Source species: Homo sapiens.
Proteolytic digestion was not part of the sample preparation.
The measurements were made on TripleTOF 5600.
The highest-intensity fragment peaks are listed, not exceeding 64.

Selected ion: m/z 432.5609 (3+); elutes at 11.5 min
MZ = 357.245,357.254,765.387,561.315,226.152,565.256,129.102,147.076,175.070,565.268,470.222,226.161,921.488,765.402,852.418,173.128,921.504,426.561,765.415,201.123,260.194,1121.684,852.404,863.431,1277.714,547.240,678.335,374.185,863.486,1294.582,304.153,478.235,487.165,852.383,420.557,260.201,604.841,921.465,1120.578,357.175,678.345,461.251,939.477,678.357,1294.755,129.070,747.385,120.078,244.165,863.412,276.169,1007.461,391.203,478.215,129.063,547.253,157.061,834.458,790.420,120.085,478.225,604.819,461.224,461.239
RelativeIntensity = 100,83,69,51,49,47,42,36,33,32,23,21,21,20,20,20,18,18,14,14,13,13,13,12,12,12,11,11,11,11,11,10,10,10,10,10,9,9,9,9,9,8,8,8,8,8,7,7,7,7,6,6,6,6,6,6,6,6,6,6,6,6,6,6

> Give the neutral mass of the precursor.
A neutral mass of 1294.661 Da follows from (m/z − 1.00728) × 3.

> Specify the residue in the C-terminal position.
Leucine or isoleucine, i.e. L/I.

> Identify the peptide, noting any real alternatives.
SSSISSFKDPKI
Certainty: fairly high

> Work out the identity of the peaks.
260.194: y2; 357.254: y3; 834.458: y7; 921.504: y8; 461.251: y8++; 561.315: y10++; 604.819: y11++; 175.070: b2; 470.222: b9++; 157.061: b2-H2O; 357.175: b4-H2O; 461.224: b9-H2O++; 147.076: a2; 426.561: precursor-H2O+++; 478.225: SFKD internal; 120.078: imm F

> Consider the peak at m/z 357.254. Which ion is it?
The peak at m/z 357.254 comes from y3, that is, the last 3 residues (PKI), charge 1+.

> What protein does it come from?
Plastin-2 (LCP1, P13796), residues 535 to 546.

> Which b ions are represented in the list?
b2 and b9.

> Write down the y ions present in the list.
y2, y3, y7, y8, y10 and y11.